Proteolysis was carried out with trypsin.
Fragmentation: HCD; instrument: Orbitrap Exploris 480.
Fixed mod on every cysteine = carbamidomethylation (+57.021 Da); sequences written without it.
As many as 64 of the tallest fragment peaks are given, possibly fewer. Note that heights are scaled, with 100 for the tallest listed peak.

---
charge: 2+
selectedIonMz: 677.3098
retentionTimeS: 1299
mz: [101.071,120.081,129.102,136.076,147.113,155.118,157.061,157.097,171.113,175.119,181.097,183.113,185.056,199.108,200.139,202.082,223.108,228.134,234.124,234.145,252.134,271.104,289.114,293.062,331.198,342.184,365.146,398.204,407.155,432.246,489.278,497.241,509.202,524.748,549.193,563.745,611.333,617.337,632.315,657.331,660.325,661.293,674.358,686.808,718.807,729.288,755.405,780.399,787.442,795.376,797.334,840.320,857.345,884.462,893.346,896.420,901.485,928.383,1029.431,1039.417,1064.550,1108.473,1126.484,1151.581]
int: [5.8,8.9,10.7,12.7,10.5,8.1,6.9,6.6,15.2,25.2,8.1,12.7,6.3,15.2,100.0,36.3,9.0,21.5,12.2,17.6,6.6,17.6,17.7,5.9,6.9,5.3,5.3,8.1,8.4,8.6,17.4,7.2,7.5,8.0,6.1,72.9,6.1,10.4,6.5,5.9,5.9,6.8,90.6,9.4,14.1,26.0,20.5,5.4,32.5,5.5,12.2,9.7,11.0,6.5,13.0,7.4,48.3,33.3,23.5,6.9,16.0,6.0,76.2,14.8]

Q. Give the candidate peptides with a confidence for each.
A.
* NLPTAQGYCDSK (very high)

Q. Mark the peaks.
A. imm Q at 101.071, y1-18 at 129.102, imm Y at 136.076, y1 at 147.113, a2 at 200.139, b2 at 228.134, y2 at 234.145, y6^2 at 365.146, PTAQ internal at 398.204, y4 at 509.202, y10^2 at 563.745, y6 at 729.288, y7-17 at 840.320, y7 at 857.345, y8 at 928.383, y9 at 1029.431, y10-18 at 1108.473, y10 at 1126.484

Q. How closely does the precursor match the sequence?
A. Theory gives m/z 677.3088; the error is then +1.5 ppm.

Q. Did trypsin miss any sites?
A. Zero missed sites.

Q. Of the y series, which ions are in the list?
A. y1, y2, y4, y6, y7, y8, y9 and y10.